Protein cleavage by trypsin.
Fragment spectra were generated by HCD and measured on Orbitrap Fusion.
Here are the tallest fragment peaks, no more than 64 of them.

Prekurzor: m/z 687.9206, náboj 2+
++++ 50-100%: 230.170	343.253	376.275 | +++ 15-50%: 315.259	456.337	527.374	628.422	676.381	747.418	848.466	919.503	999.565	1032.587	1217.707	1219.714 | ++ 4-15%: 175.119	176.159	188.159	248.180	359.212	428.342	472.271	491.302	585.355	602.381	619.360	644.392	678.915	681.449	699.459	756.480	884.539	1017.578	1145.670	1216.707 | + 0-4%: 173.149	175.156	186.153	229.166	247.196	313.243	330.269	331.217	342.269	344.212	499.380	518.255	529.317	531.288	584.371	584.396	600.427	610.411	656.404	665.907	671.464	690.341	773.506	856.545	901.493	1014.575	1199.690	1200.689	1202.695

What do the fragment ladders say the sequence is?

Precursor neutral mass is 1373.827 Da (m/z 687.9206, charge state 2+).

For the y series, read from the C-terminus and start from water plus a proton (19.018):
y1 376.275: +357.257 = K(+229.16)
y2 491.302: +115.027 = D
y3 619.360: +128.058 = Q
y4 676.381: +57.021 = G
y5 747.418: +71.037 = A
y6 848.466: +101.048 = T
y7 919.503: +71.037 = A
y8 1032.587: +113.084 = L/I
The whole peptide (MH+) lies 342.25 above the last y ion, matching L/I with the terminal +229.16

b series, reading in from the N-terminus, initial value a proton (1.007):
b1 343.253: +342.246 = L/I with the terminal +229.16
b2 456.337: +113.084 = L/I
b3 527.374: +71.037 = A
b4 628.422: +101.048 = T
b5 699.459: +71.037 = A
b6 756.480: +57.021 = G
b7 884.539: +128.059 = Q
b8 999.565: +115.026 = D
(MH+ - H2O) less the final b ion: 357.26 = K(+229.16)

Match: [+229.1629]-LLATAGQDK[+229.1629], calculated mass 1373.828 Da. The steps do not tell L from I, so the letters chosen there are not shown by the ladders.

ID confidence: 99%
Assigned peaks: 230.170 = tag ion; 315.259 = a1; 343.253 = b1; 376.275 = y1; 428.342 = a2; 456.337 = b2; 491.302 = y2; 499.380 = a3; 527.374 = b3; 600.427 = a4; 610.411 = b4-H2O; 619.360 = y3; 628.422 = b4; 671.464 = a5; 676.381 = y4; 678.915 = precursor-H2O²⁺; 681.449 = b5-H2O; 699.459 = b5; 747.418 = y5; 756.480 = b6; 848.466 = y6; 856.545 = a7; 884.539 = b7; 901.493 = y7-H2O; 919.503 = y7; 999.565 = b8; 1014.575 = y8-H2O; 1032.587 = y8